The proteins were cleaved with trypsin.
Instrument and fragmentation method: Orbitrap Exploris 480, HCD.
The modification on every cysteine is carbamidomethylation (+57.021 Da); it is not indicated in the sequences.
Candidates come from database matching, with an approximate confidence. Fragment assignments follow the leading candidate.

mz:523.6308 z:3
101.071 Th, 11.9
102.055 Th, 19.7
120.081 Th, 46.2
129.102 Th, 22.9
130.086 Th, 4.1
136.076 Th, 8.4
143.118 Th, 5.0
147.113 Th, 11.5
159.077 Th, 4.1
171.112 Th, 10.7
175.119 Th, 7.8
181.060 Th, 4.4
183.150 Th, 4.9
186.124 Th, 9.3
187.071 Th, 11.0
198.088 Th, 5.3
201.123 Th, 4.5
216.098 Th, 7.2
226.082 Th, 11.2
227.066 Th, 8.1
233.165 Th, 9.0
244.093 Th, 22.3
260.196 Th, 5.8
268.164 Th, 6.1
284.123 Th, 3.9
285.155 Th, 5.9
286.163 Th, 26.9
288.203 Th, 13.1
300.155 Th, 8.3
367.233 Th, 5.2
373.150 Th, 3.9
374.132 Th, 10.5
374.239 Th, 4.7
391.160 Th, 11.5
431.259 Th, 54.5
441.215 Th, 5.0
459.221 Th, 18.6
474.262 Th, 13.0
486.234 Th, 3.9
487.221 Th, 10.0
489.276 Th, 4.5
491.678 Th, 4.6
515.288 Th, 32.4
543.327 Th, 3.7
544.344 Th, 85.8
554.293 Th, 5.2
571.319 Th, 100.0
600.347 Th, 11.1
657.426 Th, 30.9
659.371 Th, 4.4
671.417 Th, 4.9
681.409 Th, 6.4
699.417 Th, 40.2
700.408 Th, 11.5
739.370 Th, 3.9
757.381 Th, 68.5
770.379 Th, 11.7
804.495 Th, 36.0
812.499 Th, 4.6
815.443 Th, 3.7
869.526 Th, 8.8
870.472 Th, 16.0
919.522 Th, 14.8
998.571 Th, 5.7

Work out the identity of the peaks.
y1 +R = 175.119, y2 +L = 288.203, y4 +GE = 474.262, y5 +P = 571.319, y5++ = 286.163, y7 +GE = 757.381, y8 +I = 870.472, b2 +GK = 186.124, b5 +FPI = 543.327, b6 +G = 600.347, b7 +V = 699.417, b8 +I = 812.499, b9 +G = 869.526, b10 +E = 998.571, y5-NH3 = 554.293, y7-H2O = 739.370, b7-H2O = 681.409, internal PIG = 268.164, internal GEP = 284.123, internal IGE = 300.155, internal PIGV = 367.233, imm(E) = 102.055, imm(F) = 120.081

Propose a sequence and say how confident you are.
GKFPIGVIGEPGELR [0.99]
Looks chimeric with: QDFILGNIK [z=2] - y1 = 147.113, b2 = 244.093, y2 = 260.196, y3 = 374.239, b3 = 391.160, y4 = 431.259, y5 = 544.344, y6 = 657.426, y7 = 804.495, y8 = 919.522